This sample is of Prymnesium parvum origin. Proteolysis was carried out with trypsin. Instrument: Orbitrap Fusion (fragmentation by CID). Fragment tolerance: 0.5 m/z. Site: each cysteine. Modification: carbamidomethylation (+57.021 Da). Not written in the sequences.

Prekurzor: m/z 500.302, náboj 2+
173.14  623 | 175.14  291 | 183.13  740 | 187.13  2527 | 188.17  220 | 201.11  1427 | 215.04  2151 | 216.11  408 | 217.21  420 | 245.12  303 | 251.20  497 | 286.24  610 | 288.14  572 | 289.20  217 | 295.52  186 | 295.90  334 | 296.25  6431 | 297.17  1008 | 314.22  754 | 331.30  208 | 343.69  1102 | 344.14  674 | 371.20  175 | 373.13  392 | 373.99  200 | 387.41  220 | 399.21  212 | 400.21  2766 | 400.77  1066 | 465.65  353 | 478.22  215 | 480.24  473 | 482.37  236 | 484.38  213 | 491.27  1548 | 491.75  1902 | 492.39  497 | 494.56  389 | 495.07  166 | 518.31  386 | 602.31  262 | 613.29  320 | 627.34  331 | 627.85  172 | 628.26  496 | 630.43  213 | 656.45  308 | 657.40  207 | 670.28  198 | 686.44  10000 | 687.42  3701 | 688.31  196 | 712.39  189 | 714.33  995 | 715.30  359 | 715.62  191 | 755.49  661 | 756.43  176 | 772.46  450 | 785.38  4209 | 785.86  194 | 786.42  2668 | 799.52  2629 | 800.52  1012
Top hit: VTLPAMVLR
Confidence: very strong, 99%
Formula: C45H82N12O11S
Calculated mass: 998.5947 Da
Cleavages seen: 6 of 8
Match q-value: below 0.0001
Source protein: Galactokinase (AB1Y20_021964, A0AB34JGH7)
Residues: 261-269
Protein's organism: Prymnesium parvum
Precursor neutral mass: 998.589 Da
Assignments: 173.14 = a2; 175.14 = y1; 183.13 = b2-H2O; 201.11 = b2; 286.24 = a3; 288.14 = y2; 296.25 = b3-H2O; 314.22 = b3; 343.69 = y6++; 387.41 = y3; 400.21 = y7++; 482.37 = b5; 491.27 = prec-H2O++; 518.31 = y4; 613.29 = b6; 686.44 = y6; 687.42 = y6 13C; 712.39 = b7; 799.52 = y7; 800.52 = y7 13C